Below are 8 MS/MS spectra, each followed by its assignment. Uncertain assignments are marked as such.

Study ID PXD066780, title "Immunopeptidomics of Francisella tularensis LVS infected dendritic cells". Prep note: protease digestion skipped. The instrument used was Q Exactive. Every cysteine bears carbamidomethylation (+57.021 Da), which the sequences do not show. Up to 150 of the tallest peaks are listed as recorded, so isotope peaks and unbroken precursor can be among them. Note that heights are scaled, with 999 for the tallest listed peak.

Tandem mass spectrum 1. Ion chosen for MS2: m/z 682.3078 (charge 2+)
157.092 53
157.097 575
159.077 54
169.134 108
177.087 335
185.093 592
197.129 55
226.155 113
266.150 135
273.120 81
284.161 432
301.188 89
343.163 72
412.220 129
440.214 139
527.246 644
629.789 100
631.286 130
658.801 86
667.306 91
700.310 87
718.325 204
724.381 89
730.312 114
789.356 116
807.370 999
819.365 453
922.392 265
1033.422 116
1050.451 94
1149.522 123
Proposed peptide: not identified
Neutral mass: 1362.601 Da

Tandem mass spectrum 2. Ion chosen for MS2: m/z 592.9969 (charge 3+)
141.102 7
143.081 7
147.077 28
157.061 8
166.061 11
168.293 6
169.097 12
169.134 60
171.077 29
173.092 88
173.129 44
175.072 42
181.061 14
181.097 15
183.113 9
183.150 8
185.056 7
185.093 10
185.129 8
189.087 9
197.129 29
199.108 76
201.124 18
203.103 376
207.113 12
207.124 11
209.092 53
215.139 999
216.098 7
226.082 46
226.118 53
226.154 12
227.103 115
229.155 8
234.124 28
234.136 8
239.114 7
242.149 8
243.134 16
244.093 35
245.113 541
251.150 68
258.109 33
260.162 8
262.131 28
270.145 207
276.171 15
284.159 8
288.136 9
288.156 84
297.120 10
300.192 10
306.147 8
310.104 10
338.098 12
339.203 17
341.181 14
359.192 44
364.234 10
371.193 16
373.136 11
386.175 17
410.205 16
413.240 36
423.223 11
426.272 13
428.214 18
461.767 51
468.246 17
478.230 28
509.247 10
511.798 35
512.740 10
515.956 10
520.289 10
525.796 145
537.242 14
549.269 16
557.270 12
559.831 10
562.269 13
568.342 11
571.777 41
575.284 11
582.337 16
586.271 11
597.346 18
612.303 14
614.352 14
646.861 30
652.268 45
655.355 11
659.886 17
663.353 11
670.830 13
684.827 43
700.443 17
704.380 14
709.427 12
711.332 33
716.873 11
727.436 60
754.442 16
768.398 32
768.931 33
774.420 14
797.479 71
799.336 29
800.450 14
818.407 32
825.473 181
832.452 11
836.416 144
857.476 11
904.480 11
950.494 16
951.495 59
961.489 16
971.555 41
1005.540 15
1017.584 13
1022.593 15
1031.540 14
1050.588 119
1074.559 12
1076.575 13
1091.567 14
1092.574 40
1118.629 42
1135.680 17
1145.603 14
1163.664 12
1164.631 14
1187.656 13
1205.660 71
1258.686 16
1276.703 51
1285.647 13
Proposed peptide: none found
Neutral mass: 1775.969 Da

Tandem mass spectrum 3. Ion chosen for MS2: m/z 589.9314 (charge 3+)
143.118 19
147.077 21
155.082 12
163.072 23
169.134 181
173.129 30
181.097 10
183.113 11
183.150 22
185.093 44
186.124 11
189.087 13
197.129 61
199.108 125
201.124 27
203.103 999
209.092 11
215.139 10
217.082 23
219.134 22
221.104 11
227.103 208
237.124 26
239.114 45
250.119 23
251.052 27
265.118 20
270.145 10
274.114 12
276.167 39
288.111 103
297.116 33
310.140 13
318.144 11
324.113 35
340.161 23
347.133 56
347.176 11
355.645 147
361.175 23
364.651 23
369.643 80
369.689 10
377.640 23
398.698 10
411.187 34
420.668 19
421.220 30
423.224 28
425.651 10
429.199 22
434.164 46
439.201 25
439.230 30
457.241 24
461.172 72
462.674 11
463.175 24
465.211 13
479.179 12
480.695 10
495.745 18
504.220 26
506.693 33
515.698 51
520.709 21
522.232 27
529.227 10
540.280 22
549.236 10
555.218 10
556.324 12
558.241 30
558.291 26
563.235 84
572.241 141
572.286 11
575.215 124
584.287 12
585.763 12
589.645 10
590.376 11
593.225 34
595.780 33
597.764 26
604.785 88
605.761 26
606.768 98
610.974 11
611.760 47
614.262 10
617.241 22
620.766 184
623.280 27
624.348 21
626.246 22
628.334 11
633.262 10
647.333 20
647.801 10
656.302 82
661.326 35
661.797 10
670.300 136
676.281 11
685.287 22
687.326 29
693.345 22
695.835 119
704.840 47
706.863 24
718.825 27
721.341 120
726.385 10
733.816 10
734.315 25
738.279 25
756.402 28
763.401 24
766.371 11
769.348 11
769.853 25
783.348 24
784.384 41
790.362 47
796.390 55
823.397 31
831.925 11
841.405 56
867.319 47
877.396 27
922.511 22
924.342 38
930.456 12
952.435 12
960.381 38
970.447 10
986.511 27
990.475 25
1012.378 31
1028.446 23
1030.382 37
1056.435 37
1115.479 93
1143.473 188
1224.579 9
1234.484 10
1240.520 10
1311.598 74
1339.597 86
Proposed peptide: no confident match
Neutral mass: 1766.772 Da

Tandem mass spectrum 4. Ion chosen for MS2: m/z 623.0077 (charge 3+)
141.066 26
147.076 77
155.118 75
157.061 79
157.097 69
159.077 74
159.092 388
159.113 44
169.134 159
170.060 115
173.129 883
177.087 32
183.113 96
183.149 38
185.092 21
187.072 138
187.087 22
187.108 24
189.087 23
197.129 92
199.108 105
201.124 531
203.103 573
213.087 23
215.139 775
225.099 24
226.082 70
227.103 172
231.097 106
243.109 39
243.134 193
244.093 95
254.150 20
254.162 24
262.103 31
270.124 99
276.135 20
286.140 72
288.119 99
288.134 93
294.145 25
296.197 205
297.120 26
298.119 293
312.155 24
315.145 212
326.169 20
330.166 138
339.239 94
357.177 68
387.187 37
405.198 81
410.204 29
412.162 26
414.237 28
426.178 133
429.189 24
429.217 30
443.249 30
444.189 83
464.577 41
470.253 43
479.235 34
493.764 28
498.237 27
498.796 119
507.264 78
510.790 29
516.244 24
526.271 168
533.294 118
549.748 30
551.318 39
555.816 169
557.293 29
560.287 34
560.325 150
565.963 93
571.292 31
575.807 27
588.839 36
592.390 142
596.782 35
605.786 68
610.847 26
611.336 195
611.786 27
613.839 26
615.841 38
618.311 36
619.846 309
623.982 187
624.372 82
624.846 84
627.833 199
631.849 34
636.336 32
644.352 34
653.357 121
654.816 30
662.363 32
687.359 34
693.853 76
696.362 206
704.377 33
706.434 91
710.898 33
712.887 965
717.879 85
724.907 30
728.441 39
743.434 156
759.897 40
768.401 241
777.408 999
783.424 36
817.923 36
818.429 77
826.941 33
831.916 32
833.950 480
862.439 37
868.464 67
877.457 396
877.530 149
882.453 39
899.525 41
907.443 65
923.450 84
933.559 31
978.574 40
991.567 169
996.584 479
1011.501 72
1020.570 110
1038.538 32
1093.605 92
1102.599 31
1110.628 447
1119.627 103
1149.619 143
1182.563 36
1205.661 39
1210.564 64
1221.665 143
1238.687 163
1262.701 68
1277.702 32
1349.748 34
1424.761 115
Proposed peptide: no peptide assigned
Neutral mass: 1866.001 Da

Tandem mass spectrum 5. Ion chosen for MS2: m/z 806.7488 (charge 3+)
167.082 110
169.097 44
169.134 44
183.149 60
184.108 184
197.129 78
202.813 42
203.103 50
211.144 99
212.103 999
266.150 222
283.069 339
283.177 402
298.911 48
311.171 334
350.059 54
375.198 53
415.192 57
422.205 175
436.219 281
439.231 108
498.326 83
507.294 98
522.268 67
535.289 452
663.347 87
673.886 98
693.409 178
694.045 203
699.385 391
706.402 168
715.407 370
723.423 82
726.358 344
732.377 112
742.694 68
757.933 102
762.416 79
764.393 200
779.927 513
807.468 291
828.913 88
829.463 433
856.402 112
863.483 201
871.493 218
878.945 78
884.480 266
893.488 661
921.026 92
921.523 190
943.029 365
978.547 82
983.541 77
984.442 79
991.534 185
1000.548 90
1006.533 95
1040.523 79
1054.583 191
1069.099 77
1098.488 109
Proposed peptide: none found
Neutral mass: 2417.225 Da

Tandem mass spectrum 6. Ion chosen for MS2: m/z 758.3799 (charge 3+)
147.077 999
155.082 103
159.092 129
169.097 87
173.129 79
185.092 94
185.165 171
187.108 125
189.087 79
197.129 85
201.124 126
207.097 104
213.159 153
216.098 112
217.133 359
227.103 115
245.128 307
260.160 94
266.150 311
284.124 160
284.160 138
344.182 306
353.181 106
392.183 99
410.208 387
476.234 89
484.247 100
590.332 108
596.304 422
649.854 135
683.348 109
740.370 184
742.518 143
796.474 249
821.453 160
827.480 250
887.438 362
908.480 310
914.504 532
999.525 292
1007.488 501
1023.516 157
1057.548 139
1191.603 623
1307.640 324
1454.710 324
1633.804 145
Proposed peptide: no reliable match
Neutral mass: 2272.118 Da

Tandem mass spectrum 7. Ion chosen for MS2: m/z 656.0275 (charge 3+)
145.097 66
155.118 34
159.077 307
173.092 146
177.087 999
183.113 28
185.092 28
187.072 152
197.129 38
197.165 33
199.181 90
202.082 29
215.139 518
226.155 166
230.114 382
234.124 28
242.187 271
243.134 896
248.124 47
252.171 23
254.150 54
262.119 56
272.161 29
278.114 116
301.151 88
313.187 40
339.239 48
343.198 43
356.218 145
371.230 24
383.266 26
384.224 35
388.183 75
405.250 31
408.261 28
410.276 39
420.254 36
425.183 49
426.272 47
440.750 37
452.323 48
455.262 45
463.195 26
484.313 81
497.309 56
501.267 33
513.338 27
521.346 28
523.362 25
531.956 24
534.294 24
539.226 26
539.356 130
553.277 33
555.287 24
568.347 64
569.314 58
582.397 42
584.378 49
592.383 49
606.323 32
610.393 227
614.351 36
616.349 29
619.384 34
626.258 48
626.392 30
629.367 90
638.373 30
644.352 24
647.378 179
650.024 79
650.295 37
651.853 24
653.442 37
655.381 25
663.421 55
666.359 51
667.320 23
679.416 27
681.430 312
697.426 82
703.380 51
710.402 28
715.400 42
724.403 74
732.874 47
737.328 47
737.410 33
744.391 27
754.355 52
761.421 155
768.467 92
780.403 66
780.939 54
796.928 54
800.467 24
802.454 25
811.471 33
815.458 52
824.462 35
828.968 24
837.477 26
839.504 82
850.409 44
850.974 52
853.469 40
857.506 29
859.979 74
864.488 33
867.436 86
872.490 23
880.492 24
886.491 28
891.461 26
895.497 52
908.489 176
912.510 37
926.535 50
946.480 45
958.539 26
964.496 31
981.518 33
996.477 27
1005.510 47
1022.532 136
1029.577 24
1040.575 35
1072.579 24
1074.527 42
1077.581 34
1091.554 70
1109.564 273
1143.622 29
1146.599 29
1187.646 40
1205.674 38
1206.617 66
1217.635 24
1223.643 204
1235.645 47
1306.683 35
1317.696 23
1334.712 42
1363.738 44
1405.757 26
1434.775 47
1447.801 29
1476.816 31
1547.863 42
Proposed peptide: not identified
Neutral mass: 1965.061 Da

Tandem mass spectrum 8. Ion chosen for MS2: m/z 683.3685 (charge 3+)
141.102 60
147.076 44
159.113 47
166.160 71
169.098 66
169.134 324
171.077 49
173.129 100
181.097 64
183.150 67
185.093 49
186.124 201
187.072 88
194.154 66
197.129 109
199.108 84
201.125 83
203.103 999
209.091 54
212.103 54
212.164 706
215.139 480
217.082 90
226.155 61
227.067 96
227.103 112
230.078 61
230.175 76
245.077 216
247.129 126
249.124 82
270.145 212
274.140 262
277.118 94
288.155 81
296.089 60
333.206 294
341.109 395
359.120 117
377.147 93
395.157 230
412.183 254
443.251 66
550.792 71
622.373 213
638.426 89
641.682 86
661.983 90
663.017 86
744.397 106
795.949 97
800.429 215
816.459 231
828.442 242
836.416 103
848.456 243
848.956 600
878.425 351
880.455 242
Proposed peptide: no reliable match
Neutral mass: 2047.084 Da